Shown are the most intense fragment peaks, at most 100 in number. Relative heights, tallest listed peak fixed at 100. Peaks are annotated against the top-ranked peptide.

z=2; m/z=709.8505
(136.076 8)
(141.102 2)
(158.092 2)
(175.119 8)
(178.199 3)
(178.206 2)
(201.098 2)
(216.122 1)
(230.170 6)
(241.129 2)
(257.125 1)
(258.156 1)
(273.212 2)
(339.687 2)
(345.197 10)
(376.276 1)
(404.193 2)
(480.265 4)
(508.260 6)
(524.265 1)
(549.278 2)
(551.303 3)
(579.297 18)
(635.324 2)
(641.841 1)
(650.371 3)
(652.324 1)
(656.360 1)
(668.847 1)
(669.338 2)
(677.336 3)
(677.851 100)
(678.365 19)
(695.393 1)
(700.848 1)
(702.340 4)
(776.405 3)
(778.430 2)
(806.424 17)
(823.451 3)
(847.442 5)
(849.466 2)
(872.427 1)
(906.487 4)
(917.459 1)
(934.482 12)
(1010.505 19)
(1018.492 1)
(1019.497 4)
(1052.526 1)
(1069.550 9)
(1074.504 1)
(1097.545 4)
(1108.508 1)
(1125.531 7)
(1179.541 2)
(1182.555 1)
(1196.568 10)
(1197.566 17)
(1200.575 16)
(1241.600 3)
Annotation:
175.12  y1+ +R
1074.50  y8+
345.20  b1+ +[TMT6plex]-D
508.26  b2+ +Y
579.30  b3+ +A
678.37  b4+ +V
806.42  b5+ +Q
934.48  b6+ +Q
1097.55  b7+ +Y
158.09  y1-NH3+
258.16  y2-CH4SO+
549.28  y4-CH4SO+
677.34  y5-CH4SO+
776.41  y6-CH4SO+
847.44  y7-CH4SO+
1010.51  y8-CH4SO+
917.46  b6-NH3+
480.27  a2+
551.30  a3+
650.37  a4+
778.43  a5+
906.49  a6+
1069.55  a7+
677.85  p-CH4SO++
700.85  p-H2O++
136.08  Y immonium
230.17  intact tag
Call: [TMT6plex]-DYAVQQYM[Oxidation]R (99%)
Chemical formula: C59[13C]4H96N15[15N]O19S
Calculated mass: 1417.6863 Da
Mass error: +0.1 ppm
Matched intensity: 72%
Bonds covered: 8 of 8
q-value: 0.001
From protein: Isobutyryl-CoA dehydrogenase, mitochondrial (Acad8, Q9D7B6)
Position in protein: 379-387
Protein's organism: Mus musculus
Measured neutral mass: 1417.686 Da
Order not fixed by the main ion series: none

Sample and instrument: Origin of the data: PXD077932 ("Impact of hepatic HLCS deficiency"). This one is from Mus musculus. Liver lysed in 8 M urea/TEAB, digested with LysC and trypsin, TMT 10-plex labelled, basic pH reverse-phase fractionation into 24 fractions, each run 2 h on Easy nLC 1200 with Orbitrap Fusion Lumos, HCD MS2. Conditions of this sample: run type: fraction series; material: liver; genotype: Hlcs floxed; time: 24 h fasted; tmt mix: eGFP-injected control and iCre-injected Hlcs liver knockout; fraction: 22. Proteins were subjected to digestion with trypsin. Acquisition: HCD on Orbitrap Fusion Lumos.